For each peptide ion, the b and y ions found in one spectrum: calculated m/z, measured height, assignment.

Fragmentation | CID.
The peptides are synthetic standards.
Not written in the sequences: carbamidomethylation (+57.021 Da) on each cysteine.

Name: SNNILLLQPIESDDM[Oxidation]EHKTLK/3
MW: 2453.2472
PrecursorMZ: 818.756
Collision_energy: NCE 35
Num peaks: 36
245.173 5 y4^2
260.197 3 y2
313.703 5 y5^2
316.125 81 b3
361.245 5 y3
429.209 207 b4
451.742 4 y7^2
489.340 10 y4
509.255 22 y8^2
542.293 98 b5
610.285 24 y10^2
626.398 17 y5
655.377 145 b6
674.806 11 y11^2
731.348 12 y12^2
755.441 32 y6
768.461 117 b7
779.875 374 y13^2
843.904 344 y14^2
896.520 55 b8
900.446 999 y15^2
902.476 13 y7
956.988 962 y16^2
983.465 12 b17^2
993.573 8 b9
1017.503 15 y8
1047.512 5 b18^2
1154.578 15 b20^2
1184.115 3 y20^2
1219.562 6 y10
1235.699 8 b11
1322.731 5 b12
1437.758 5 b13
1461.689 2 y12
1552.785 2 b14
1558.742 5 y13

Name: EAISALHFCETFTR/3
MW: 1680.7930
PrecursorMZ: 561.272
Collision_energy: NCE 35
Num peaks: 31
175.119 10 y1
201.087 24 b2
212.121 3 y3^2
262.645 19 y4^2
276.167 45 y2
314.171 14 b3
327.166 11 y5^2
401.203 9 b4
407.182 22 y6^2
423.235 80 y3
435.229 8 b8^2
472.240 12 b5
480.716 68 y7^2
515.245 15 b9^2
524.283 94 y4
549.245 995 y8^2
579.766 3 b10^2
585.324 3 b6
605.787 999 y9^2
630.290 5 b11^2
641.306 329 y10^2
653.325 83 y5
684.822 712 y11^2
703.824 3 b12^2
722.383 45 b7
741.364 175 y12^2
754.348 5 b13^2
776.882 23 y13^2
813.356 13 y6
869.452 3 b8
960.424 6 y7

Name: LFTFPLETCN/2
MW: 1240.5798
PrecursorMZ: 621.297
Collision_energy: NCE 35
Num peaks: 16
261.160 23 b2
293.091 36 y2
362.207 62 b3
394.139 559 y3
509.276 276 b4
523.182 130 y4
606.329 120 b5
636.266 38 y5
719.413 144 b6
733.319 999 y6
848.455 765 b7
880.387 58 y7
949.503 47 b8
981.435 16 y8
1109.534 46 b9
1128.503 7 y9

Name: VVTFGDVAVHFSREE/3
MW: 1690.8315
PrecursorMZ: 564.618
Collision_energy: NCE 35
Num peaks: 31
199.144 59 b2
260.622 1 y4^2
277.103 1 y2
300.192 17 b3
334.156 1 y5^2
402.685 14 y6^2
433.204 1 y3
447.260 6 b4
452.220 6 y7^2
487.738 9 y8^2
504.282 17 b5
513.274 3 b10^2
520.236 9 y4
537.272 44 y9^2
594.786 9 y10^2
619.309 3 b6
623.297 139 y11^2
630.325 1 b12^2
667.305 10 y5
696.831 112 y12^2
708.375 1 b13^2
718.377 2 b7
747.355 999 y13^2
772.896 1 b14^2
789.414 3 b8
796.889 17 y14^2
804.363 7 y6
888.483 1 b9
903.432 1 y7
974.469 2 y8
1073.537 1 y9

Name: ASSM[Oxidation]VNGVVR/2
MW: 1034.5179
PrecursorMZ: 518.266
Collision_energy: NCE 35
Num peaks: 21
159.076 14 b2
175.119 122 y1
246.108 11 b3
274.187 270 y2
322.198 7 y6^2
373.256 48 y3
393.144 67 b4
395.716 105 y7^2
430.277 999 y4
439.232 950 y8^2
482.748 127 y9^2
492.212 229 b5
544.320 618 y5
606.255 63 b6
643.389 415 y6
663.277 17 b7
762.345 75 b8
790.424 108 y7
861.413 67 b9
877.456 85 y8
964.488 4 y9

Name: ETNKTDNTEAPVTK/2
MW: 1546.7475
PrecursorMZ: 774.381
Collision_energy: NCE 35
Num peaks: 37
231.098 20 b2
248.160 97 y2
345.140 23 b3
347.229 39 y3
402.180 1 b7^2
430.230 1 y8^2
444.282 735 y4
452.704 3 b8^2
473.235 45 b4
487.743 3 y9^2
515.319 423 y5
517.225 7 b9^2
538.267 48 y10^2
552.744 6 b10^2
574.283 56 b5
601.270 13 b11^2
602.314 143 y11^2
644.361 132 y6
650.804 50 b12^2
659.336 428 y12^2
689.310 235 b6
701.328 118 b13^2
709.860 268 y13^2
745.409 198 y7
803.353 77 b7
859.452 461 y8
904.401 28 b8
974.479 423 y9
1033.443 216 b9
1075.527 999 y10
1104.480 293 b10
1201.533 10 b11
1203.622 67 y11
1300.602 155 b12
1317.664 19 y12
1401.649 74 b13
1418.712 5 y13

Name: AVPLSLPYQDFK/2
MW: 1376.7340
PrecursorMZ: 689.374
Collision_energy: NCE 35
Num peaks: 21
268.166 2 b3
294.181 22 y2
381.250 5 b4
409.208 4 y3
468.282 10 b5
537.267 2 y4
555.795 1 y9^2
581.366 40 b6
604.322 999 y10^2
653.856 1 y11^2
678.419 1 b7
700.330 1 y5
797.383 94 y6
841.482 1 b8
910.467 22 y7
969.540 4 b9
997.499 29 y8
1084.567 4 b10
1110.583 3 y9
1207.636 17 y10
1231.636 3 b11

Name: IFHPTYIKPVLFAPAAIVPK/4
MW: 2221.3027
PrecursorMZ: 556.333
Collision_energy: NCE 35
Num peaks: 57
172.121 1 y3^2
228.663 2 y4^2
244.166 27 y2
261.160 4 b2
264.181 4 y5^2
298.663 2 b5^2
334.192 1 b8^3
343.234 20 y3
348.226 690 y7^2
366.543 1 b9^3
380.195 2 b6^2
383.745 84 y8^2
398.219 10 b3
399.566 3 b10^3
436.737 5 b7^2
437.260 13 b11^3
450.955 2 y13^3
456.318 40 y4
457.279 25 y9^2
495.271 10 b4
500.784 23 b8^2
513.821 3 y10^2
527.355 76 y5
542.313 31 b14^3
543.004 21 y15^3
549.311 2 b9^2
563.355 1 y11^2
589.671 39 b16^3
596.319 5 b5
598.392 58 y6
627.366 18 b17^3
654.724 7 y18^3
655.387 107 b11^2
660.389 18 b18^3
675.929 4 y13^2
695.445 351 y7
703.747 8 y19^3
728.921 415 b12^2
732.471 2 y14^2
759.382 6 b6
764.440 999 b13^2
766.482 57 y8
812.966 2 b14^2
848.485 28 b15^2
872.466 28 b7
884.003 27 b16^2
913.551 5 y9
940.545 14 b17^2
981.582 1 y18^2
990.079 1 b18^2
1000.561 2 b8
1026.635 1 y10
1055.117 1 y19^2
1097.614 1 b9
1196.683 1 b10
1309.767 1 b11
1456.835 1 b12

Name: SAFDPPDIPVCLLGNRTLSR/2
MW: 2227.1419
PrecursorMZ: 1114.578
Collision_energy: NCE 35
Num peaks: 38
375.235 1 y3
421.172 2 b4
476.283 3 y4
518.225 2 b5
595.327 2 y10^2
615.277 4 b6
632.384 4 y5
693.388 34 y12^2
730.304 6 b7
746.427 3 y6
749.930 999 y13^2
803.448 2 y7
807.443 459 y14^2
843.388 13 b8
855.970 17 y15^2
916.532 5 y8
927.464 3 b17^2
940.441 8 b9
962.009 9 y17^2
984.006 4 b18^2
1027.522 7 b19^2
1029.616 10 y9
1035.544 8 y18^2
1039.510 9 b10
1189.647 4 y10
1199.540 2 b11
1288.715 2 y11
1312.624 2 b12
1385.768 16 y12
1482.730 6 b14
1498.852 6 y13
1596.773 2 b15
1613.879 2 y14
1710.932 1 y15
1752.874 2 b16
1807.985 1 y16
1853.921 1 b17
1967.005 1 b18

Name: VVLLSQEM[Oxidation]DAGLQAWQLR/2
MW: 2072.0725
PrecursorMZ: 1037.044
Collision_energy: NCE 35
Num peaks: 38
288.203 5 y2
312.228 34 b3
416.262 402 y3
425.312 54 b4
512.344 24 b5
579.307 1 y10^2
602.341 691 y4
640.403 52 b6
652.824 10 y11^2
673.378 942 y5
717.346 19 y12^2
769.445 101 b7
781.375 23 y13^2
801.437 999 y6
824.891 178 y14^2
881.433 305 y15^2
914.521 294 y7
916.481 118 b8
937.975 378 y16^2
971.542 951 y8
987.509 16 y17^2
1042.579 151 y9
1102.545 341 b10
1157.606 248 y10
1159.566 196 b11
1272.650 434 b12
1304.642 231 y11
1400.709 309 b13
1433.684 266 y12
1471.746 359 b14
1561.743 106 y13
1648.775 290 y14
1657.825 257 b15
1761.859 24 y15
1785.884 115 b16
1874.943 6 y16
1898.968 120 b17
1974.011 1 y17

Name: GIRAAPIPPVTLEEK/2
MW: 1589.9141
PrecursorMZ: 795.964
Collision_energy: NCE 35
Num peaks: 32
276.155 85 y2
327.214 32 b3
340.216 13 b7^2
398.251 35 b4
405.198 74 y3
408.229 42 y7^2
437.269 46 b9^2
456.755 39 y8^2
469.288 89 b5
486.803 66 b10^2
513.297 56 y9^2
518.282 114 y4
537.327 113 b11^2
566.341 76 b6
597.342 22 y11^2
619.330 421 y5
679.425 999 b7
718.398 160 y6
767.454 191 y14^2
776.478 174 b8
815.451 88 y7
873.531 99 b9
912.504 610 y8
972.599 139 b10
1025.588 12 y9
1073.647 120 b11
1122.641 76 y10
1186.731 77 b12
1193.678 60 y11
1264.715 74 y12
1315.773 161 b13
1444.816 24 b14

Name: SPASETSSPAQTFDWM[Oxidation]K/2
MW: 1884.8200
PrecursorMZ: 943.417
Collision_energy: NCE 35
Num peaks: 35
294.148 19 y2
343.161 16 b4
472.204 44 b5
480.228 87 y3
570.263 6 y9^2
573.251 71 b6
595.254 127 y4
613.779 11 y10^2
657.295 3 y11^2
660.284 52 b7
707.819 8 y12^2
742.323 107 y5
747.316 101 b8
772.340 2 y13^2
815.856 41 y14^2
843.371 236 y6
844.368 45 b9
851.375 30 y15^2
899.901 30 y16^2
915.405 70 b10
971.429 55 y7
1042.466 36 y8
1043.464 106 b11
1139.519 999 y9
1144.512 53 b12
1226.551 377 y10
1291.580 63 b13
1313.583 295 y11
1406.607 117 b14
1414.631 250 y12
1543.673 58 y13
1592.686 39 b15
1630.705 48 y14
1701.742 17 y15
1739.722 34 b16

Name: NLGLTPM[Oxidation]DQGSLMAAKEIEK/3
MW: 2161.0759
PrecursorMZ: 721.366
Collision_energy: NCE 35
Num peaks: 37
228.134 106 b2
276.155 312 y2
285.156 157 b3
359.211 57 y6^2
389.239 29 y3
398.240 87 b4
460.250 12 y8^2
499.287 210 b5
516.792 5 y9^2
518.282 30 y4
560.308 42 y10^2
588.818 42 y11^2
646.377 220 y5
652.848 150 y12^2
710.361 616 y13^2
717.414 15 y6
743.376 58 b7
783.879 74 y14^2
788.451 59 y7
822.908 44 b16^2
832.405 970 y15^2
858.403 89 b8
882.929 999 y16^2
939.471 145 y17^2
943.971 64 b18^2
967.982 676 y18^2
986.461 82 b9
1008.492 91 b19^2
1024.524 42 y19^2
1032.576 83 y9
1043.483 98 b10
1119.608 10 y10
1130.515 20 b11
1304.688 7 y12
1419.715 16 y13
1445.676 6 b14
1773.851 10 b17

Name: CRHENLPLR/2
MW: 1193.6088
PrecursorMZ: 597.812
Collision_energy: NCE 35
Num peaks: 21
175.119 144 y1
288.203 29 y2
317.139 246 b2
349.145 82 b5^2
371.216 25 y6^2
385.256 313 y3
405.687 156 b6^2
439.746 266 y7^2
454.198 365 b3
454.214 365 b7^2
498.340 214 y4
510.756 150 b8^2
517.796 150 y8^2
583.241 688 b4
612.383 752 y5
697.283 175 b5
741.425 238 y6
810.368 590 b6
878.484 999 y7
907.420 40 b7
1020.504 521 b8